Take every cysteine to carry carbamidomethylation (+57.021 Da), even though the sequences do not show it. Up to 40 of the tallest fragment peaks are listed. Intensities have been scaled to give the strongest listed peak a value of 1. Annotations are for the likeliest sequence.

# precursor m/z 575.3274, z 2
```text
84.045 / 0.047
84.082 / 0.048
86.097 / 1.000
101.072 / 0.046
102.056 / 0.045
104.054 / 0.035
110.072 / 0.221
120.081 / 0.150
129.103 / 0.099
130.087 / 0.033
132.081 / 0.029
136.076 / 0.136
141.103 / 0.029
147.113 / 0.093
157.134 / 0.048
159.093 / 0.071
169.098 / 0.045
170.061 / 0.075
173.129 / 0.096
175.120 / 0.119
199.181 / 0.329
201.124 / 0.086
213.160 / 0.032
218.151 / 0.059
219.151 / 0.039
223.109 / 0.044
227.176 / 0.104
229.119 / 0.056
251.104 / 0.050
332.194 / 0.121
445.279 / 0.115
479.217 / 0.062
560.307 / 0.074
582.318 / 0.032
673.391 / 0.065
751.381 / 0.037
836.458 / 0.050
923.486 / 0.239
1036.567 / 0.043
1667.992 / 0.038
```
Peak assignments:
y1 +K 147.11
y3 +GQ 332.19
y4 +I 445.28
y5 +D 560.31
y6 +L 673.39
y7 +Y 836.46
y8 +S 923.49
y9 +L 1036.57
b2 +IL 227.18
y1-H2O 129.10
y1-NH3 130.09
a2 199.18
LS-CO internal 173.13
LS internal 201.12
SY-CO internal 223.11
LD internal 229.12
SY internal 251.10
SYLD internal 479.22
imm Q-NH3 84.05
imm K-NH3 84.08
imm L/I 86.10
imm Q 101.07
imm Y 136.08
Sequence: ILSYLDIGQK
Reliability: confident, 99%
Mods: none | Formula: C53H88N12O16 | Monoisotopic mass: 1148.6441 Da | Cleavages seen: 8 of 9 | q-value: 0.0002 | Protein's organism: Streptomyces rimosus | Precursor neutral mass: 1148.640 Da | Residues the ladder does not order: G8-Q9

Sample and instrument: Source organism: Streptomyces rimosus subsp. rimosus. Sample conditions: material: cells. Enzyme used for proteolysis: trypsin. Measured on Q Exactive HF. Where isotope peaks gave a fragment's charge, it was converted to its singly charged m/z.